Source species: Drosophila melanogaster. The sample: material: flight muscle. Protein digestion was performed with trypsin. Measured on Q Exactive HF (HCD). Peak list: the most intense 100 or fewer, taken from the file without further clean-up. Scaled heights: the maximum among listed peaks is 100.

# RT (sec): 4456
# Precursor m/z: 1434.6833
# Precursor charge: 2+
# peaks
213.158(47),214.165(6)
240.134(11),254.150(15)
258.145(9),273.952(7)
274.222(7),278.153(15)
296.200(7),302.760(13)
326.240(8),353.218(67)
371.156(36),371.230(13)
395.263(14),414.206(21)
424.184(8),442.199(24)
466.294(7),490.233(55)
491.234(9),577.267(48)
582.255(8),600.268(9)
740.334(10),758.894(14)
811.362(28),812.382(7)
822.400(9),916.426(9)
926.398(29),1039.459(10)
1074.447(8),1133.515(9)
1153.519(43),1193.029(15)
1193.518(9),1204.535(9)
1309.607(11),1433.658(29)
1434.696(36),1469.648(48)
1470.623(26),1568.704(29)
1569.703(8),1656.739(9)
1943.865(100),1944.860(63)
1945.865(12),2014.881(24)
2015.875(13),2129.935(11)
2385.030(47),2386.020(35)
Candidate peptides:
1) VIISAPSADAPMFVC[Carbamidomethyl]GVNLDAYSPDMK, firm, 99%
Monoisotopic mass: 2867.3544 Da
Mass error: -0.8 ppm
Protein: Glyceraldehyde-3-phosphate dehydrogenase 1 (Gapdh1, P07486)
Protein positions: 116-142
Neutral mass: 2867.352 Da
Stretches of unproven order: V1-I2, S4-A5, P6-A8, P11-F13, G16-V17, P24-D25, M26-K27
What each peak is:
- b(2)+, 213.158
- y(2)+, 278.153
- b(3)+, 326.240
- internal-PSAD, 371.156
- b(4)-H2O+, 395.263
- b(5)-H2O+, 466.294
- y(4)+, 490.233
- y(4)+ 13C, 491.234
- y(5)+, 577.267
- y(6)+, 740.334
- y(7)+, 811.362
- y(8)+, 926.398
- y(9)+, 1039.459
- y(10)+, 1153.519
- y(22)++, 1193.029
- y(12)+, 1309.607
- y(13)+, 1469.648
- y(14)+, 1568.704
- y(14)+ 13C, 1569.703
- y(17)+, 1943.865
- y(17)+ 13C, 1944.860
- y(17)+ 13C2, 1945.865
- y(18)+, 2014.881
- y(18)+ 13C, 2015.875
- y(19)+, 2129.935
- y(22)+, 2385.030
- y(22)+ 13C, 2386.020